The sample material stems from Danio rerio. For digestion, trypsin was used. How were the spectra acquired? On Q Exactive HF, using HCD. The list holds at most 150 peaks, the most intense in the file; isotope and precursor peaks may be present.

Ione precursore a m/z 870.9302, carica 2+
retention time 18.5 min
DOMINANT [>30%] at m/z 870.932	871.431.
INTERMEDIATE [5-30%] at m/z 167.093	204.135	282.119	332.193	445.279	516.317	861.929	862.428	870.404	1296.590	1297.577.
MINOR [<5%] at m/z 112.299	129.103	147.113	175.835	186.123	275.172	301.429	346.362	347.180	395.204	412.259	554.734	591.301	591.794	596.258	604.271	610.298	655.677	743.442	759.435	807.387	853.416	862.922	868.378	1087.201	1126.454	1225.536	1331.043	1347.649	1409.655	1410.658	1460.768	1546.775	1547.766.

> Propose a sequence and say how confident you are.
H(+57.02)SLSQEENGSVAIGAGK
Probability: 85%

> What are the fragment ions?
{"147.113": "y1 +K", "204.135": "y2 +G", "275.172": "y3 +A", "332.193": "y4 +G", "445.279": "y5 +I", "516.317": "y6 +A", "759.435": "y9 +GSV", "1546.775": "y16", "282.119": "b2 +H(+57.02)S", "395.204": "b3 +L", "610.298": "b5 +SQ", "868.378": "b7 +EE", "1225.536": "b11", "1296.590": "b12 +A", "1409.655": "b13 +I", "129.103": "y1-H2O", "186.123": "y2-H2O", "554.734": "b10-H2O++", "604.271": "b11-H2O++", "167.093": "a1", "861.929": "prec-H2O++", "870.932": "prec++", "862.428": "prec-H2O++ M+1", "862.922": "prec-H2O++ M+2", "1410.658": "b13 M+1", "1547.766": "y16 M+1"}

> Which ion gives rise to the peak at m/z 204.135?
m/z 204.135 is labelled y2, which refers to the last 2 residues (GK), charge 1+.

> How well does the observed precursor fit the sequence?
Calculated m/z 870.9292 implies an error of +1.2 ppm.

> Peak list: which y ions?
y1, y2, y3, y4, y5, y6, y9 and y16.